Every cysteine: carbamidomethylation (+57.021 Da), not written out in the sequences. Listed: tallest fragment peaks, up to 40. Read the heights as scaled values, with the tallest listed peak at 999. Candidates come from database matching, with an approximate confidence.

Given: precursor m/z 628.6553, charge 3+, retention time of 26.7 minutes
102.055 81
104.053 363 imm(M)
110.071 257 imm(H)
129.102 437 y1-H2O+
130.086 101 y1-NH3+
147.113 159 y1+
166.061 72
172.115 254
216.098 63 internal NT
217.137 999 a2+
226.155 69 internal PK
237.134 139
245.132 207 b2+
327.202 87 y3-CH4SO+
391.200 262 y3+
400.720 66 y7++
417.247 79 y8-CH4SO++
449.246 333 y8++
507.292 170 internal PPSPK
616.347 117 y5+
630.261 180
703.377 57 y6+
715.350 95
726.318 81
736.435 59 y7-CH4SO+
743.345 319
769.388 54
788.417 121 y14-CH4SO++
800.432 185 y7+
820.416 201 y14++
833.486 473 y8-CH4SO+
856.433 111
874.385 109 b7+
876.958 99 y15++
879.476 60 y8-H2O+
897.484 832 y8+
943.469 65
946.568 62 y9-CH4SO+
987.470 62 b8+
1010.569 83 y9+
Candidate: MLNTNYHLPPSPKPM[Oxidation]K
Probability correct: 0.99
Modifications: oxidation on M15
Formula: C84H134N22O23S2
Mass error: +0.4 ppm
Matched intensity: 81%
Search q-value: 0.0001
Protein match: ATP synthase F(0) complex subunit 8 (MT-ATP8, P03928)
Organism: Homo sapiens
Neutral mass: 1882.944 Da
Order not fixed by the main ion series: N3-H7, P12-K13, P14-M15

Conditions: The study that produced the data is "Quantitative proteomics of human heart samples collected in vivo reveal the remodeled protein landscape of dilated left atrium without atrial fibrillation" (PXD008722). Material from Homo sapiens was analysed. enzyme=trypsin. The instrument was Q Exactive, and the fragmentation method was HCD.